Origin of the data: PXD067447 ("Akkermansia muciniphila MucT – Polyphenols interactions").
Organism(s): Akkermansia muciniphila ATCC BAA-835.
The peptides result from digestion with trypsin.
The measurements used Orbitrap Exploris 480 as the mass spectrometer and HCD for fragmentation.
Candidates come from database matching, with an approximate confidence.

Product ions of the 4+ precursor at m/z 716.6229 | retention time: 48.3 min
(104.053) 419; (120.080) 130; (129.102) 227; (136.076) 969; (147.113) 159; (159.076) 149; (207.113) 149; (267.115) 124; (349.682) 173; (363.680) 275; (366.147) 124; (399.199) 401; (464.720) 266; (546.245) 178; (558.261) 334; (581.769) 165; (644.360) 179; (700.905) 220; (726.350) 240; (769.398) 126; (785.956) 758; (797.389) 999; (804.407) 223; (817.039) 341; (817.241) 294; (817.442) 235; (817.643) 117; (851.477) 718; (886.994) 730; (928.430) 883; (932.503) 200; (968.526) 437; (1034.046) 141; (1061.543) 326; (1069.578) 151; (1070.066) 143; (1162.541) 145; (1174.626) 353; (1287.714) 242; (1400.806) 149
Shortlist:
1) DASRQPAAMYAMGILLLEKDDLSGAVK: very high, 99%
PTMs: none; Molecular formula: C124H207N33O40S2; Mass error: +0.2 ppm; Share of listed intensity explained: 85%; Protein: TPR repeat-containing protein (Amuc_0466, B2UNJ2); Species: Akkermansia muciniphila; Observed mass: 2862.462 Da
Interpreted peaks: 147.113 y1 | 804.407 y8 | 932.503 y9 | 1061.543 y10 | 1174.626 y11 | 1287.714 y12 | 644.360 y12++ | 1400.806 y13 | 700.905 y13++ | 785.956 y15++ | 851.477 y16++ | 886.994 y17++ | 968.526 y18++ | 1034.046 y19++ | 558.261 b5 | 726.350 b7 | 363.680 b7++ | 797.389 b8 | 399.199 b8++ | 928.430 b9 | 464.720 b9++ | 546.245 b10++ | 1162.541 b11 | 581.769 b11++ | 129.102 y1-H2O | 159.076 a2 | 769.398 a8 | 366.147 int AMY | 104.053 immonium M | 136.076 immonium Y